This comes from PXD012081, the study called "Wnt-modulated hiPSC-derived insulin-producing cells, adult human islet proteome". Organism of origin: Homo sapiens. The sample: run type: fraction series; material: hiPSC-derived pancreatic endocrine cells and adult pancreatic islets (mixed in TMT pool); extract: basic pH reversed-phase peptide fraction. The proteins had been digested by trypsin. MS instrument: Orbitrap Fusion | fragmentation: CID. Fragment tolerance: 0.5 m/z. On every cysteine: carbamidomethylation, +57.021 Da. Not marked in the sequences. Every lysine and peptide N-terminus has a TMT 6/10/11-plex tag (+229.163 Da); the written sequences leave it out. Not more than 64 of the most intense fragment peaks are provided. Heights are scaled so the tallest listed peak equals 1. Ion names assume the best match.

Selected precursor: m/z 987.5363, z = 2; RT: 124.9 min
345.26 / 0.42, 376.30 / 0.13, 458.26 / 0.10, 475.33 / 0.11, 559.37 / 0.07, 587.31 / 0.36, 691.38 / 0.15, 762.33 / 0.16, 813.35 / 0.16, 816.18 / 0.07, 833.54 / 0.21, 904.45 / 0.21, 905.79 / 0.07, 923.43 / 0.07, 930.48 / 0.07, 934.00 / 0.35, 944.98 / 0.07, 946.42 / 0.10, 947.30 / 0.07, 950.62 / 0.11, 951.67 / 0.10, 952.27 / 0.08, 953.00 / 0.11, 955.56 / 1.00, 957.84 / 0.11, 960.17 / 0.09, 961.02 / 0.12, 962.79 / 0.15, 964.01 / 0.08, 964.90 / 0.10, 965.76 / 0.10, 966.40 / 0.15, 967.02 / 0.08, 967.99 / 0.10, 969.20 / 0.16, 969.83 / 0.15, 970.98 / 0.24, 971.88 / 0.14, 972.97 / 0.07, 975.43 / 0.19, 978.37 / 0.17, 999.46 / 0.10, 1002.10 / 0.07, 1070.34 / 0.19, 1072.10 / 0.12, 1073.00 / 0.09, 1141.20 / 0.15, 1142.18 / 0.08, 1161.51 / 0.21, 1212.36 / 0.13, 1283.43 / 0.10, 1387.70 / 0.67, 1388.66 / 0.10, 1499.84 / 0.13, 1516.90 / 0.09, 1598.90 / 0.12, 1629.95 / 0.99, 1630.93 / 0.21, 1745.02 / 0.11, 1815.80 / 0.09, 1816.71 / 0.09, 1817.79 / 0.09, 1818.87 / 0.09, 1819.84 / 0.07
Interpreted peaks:
376.30  y1
475.33  y2
691.38  y4
762.33  y5
833.54  y6
904.45  y7
975.43  y8
1161.51  y9
1387.70  y11
1516.90  y12
1629.95  y13
345.26  b1
458.26  b2
587.31  b3
813.35  b5
999.46  b6
1070.34  b7
1212.36  b9
1283.43  b10
1598.90  b13
559.37  a3
1499.84  b12 or y12-NH3
978.37  prec-H2O(2+)
1388.66  y11 isotope
1630.93  y13 isotope
Assignment: N[+0.9840]LEPEWAAAASEVK
Confidence: 0.98
Modifications: deamidation on N1
Elemental formula: C83[13C]8H142N18[15N]2O28
Theoretical neutral mass: 1973.0512 Da
Precursor error: +3.5 ppm
Matched intensity: 52%
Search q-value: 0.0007
Protein: Protein disulfide-isomerase A6 (PDIA6, Q15084)
Position in protein: 195-208
Taxon: Homo sapiens
Residues the ladder does not order: P4-E5, S11-E12